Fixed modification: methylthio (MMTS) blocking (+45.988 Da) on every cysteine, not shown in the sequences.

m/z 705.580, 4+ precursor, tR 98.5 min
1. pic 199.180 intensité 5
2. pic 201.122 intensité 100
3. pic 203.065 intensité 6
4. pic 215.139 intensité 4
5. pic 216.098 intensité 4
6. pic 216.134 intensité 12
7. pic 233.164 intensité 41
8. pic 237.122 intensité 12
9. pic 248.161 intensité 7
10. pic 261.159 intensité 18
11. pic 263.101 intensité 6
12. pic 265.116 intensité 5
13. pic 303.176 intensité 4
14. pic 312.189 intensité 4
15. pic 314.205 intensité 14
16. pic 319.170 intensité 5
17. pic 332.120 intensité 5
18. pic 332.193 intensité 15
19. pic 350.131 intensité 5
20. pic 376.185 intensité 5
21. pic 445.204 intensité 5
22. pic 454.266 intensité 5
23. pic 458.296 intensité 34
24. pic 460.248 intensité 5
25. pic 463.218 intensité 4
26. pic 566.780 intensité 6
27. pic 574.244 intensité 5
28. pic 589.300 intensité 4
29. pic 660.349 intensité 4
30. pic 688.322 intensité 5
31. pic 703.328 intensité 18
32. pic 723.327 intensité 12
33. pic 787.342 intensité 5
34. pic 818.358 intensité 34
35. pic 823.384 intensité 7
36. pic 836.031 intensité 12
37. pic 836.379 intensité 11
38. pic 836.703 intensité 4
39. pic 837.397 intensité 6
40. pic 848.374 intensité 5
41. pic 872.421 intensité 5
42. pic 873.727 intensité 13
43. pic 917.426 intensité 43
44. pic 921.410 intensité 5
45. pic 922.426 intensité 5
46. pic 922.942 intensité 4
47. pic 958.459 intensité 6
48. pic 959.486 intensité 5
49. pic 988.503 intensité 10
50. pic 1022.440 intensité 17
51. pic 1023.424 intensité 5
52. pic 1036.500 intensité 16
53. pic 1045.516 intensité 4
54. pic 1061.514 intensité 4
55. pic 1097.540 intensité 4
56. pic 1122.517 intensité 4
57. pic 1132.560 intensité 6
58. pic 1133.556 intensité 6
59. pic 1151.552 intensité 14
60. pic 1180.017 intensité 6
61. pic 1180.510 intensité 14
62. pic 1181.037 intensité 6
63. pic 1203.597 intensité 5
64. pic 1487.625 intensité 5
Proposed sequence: SILFDSLSDHENEEASKVDNEQGQK
Estimated confidence: firm, 99%
PTMs: none
Theoretical neutral mass: 2818.2893 Da
Cleavages seen: 15 of 24
From protein: TATA-binding protein-associated factor MOT1 (MOT1, P32333)
Location: 1062-1086
Neutral mass: 2818.291 Da
Interpreted peaks:
1. pic 199.180 intensité 5 <?>
2. pic 201.122 intensité 100 <b_2>
3. pic 203.065 intensité 6 <internal DS>
4. pic 215.139 intensité 4 <?>
5. pic 216.098 intensité 4 <?>
6. pic 216.134 intensité 12 <internal SK>
7. pic 233.164 intensité 41 <internal LF-CO>
8. pic 237.122 intensité 12 <?>
9. pic 248.161 intensité 7 <?>
10. pic 261.159 intensité 18 <internal LF>
11. pic 263.101 intensité 6 <internal FD>
12. pic 265.116 intensité 5 <?>
13. pic 303.176 intensité 4 <?>
14. pic 312.189 intensité 4 <?>
15. pic 314.205 intensité 14 <b_3>
16. pic 319.170 intensité 5 <?>
17. pic 332.120 intensité 5 <internal FDS-H2O>
18. pic 332.193 intensité 15 <y_3>
19. pic 350.131 intensité 5 <internal FDS>
20. pic 376.185 intensité 5 <internal LFD>
21. pic 445.204 intensité 5 <?>
22. pic 454.266 intensité 5 <?>
23. pic 458.296 intensité 34 <?>
24. pic 460.248 intensité 5 <y_4>
25. pic 463.218 intensité 4 <internal LFDS>
26. pic 566.780 intensité 6 <y_10++>
27. pic 574.244 intensité 5 <?>
28. pic 589.300 intensité 4 <y_5>
29. pic 660.349 intensité 4 <?>
30. pic 688.322 intensité 5 <?>
31. pic 703.328 intensité 18 <y_6>
32. pic 723.327 intensité 12 <?>
33. pic 787.342 intensité 5 <b_21+++>
34. pic 818.358 intensité 34 <y_7>
35. pic 823.384 intensité 7 <?>
36. pic 836.031 intensité 12 <y_22+++>
37. pic 836.379 intensité 11 <?>
38. pic 836.703 intensité 4 <?>
39. pic 837.397 intensité 6 <?>
40. pic 848.374 intensité 5 <?>
41. pic 872.421 intensité 5 <?>
42. pic 873.727 intensité 13 <y_23+++>
43. pic 917.426 intensité 43 <y_8>
44. pic 921.410 intensité 5 <y_16++>
45. pic 922.426 intensité 5 <?>
46. pic 922.942 intensité 4 <?>
47. pic 958.459 intensité 6 <?>
48. pic 959.486 intensité 5 <?>
49. pic 988.503 intensité 10 <?>
50. pic 1022.440 intensité 17 <y_18++>
51. pic 1023.424 intensité 5 <?>
52. pic 1036.500 intensité 16 <?>
53. pic 1045.516 intensité 4 <y_9>
54. pic 1061.514 intensité 4 <?>
55. pic 1097.540 intensité 4 <b_10-H2O>
56. pic 1122.517 intensité 4 <y_20++>
57. pic 1132.560 intensité 6 <y_10>
58. pic 1133.556 intensité 6 <y_10 M+1>
59. pic 1151.552 intensité 14 <?>
60. pic 1180.017 intensité 6 <y_21++>
61. pic 1180.510 intensité 14 <b_21++>
62. pic 1181.037 intensité 6 <?>
63. pic 1203.597 intensité 5 <y_11>
64. pic 1487.625 intensité 5 <?>

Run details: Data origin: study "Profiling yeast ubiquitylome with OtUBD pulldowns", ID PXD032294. Material from Saccharomyces cerevisiae was analysed. The sample was digested using trypsin. The instrument in this experiment was Q Exactive.